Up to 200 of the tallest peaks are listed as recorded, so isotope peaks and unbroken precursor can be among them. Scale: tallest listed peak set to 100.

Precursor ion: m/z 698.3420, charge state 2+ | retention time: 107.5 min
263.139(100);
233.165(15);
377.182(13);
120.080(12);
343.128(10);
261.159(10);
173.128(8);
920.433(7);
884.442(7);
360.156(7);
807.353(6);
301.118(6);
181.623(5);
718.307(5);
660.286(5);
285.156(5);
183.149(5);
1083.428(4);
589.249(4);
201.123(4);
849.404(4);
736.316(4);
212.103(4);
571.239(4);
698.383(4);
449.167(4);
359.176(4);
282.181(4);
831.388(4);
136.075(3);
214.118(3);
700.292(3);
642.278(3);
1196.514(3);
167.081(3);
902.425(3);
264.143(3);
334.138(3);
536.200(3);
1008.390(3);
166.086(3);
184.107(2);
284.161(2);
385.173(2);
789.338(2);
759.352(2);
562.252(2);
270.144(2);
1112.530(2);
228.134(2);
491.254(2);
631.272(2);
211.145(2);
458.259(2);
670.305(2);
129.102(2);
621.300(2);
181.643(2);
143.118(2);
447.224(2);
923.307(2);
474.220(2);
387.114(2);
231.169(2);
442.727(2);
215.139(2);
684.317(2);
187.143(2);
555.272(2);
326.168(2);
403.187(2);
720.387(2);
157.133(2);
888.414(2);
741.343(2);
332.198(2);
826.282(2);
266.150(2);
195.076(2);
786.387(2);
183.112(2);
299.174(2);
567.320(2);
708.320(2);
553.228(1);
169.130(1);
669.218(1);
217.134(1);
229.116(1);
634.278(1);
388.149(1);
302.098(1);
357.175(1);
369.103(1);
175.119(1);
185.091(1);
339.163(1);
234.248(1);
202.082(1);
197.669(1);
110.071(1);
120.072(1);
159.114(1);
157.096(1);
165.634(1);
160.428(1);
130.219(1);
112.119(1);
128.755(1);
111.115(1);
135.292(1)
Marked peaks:
* 263.14 = y2
* 233.17 = a2
* 377.18 = y3
* 120.08 = immonium F
* 261.16 = b2
* 173.13 = internal SL-CO
* 920.43 = b9
* 360.16 = y3-NH3
* 718.31 = b7-H2O
* 285.16 = internal AVN
* 201.12 = internal SL
* 849.40 = b8
* 736.32 = b7
* 212.10 = internal NP
* 449.17 = internal FADD
* 831.39 = b8-H2O
* 214.12 = internal VN
* 902.43 = b9-H2O
* 264.14 = y2 M+1
* 334.14 = internal FAD
* 166.09 = y1
* 184.11 = internal NP-CO
* 562.25 = b5
* 631.27 = b6-H2O
* 447.22 = b4
* 332.20 = b3
* 183.11 = internal SL-H2O
* 708.32 = a7
* 302.10 = internal ADD
Putative peptide: IFADDSSLAVNPF (99%)
Calculated monoisotopic mass: 1394.6718 Da
Explained intensity: 56%
Bond coverage: 10 of 12
Measured neutral mass: 1394.669 Da
Peptide ends: one end was not made by the enzyme

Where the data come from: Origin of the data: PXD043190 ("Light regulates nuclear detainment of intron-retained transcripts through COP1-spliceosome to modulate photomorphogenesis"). The sample material stems from Arabidopsis thaliana. Immunoprecipitation of tagged DCS proteins, on-bead Lys-C/trypsin digestion, StageTip cleanup; Easy-nLC 1200 with a 35 cm C18 column, 75 min gradient; Orbitrap Eclipse DDA with HCD fragmentation and ion-trap MS2. Recorded for this sample: genotype: DCS2 overexpression (YFP tag); treatment: immunoprecipitation bait DCS2 (YFP tag). The digestion used trypsin. Which fragmentation method? HCD.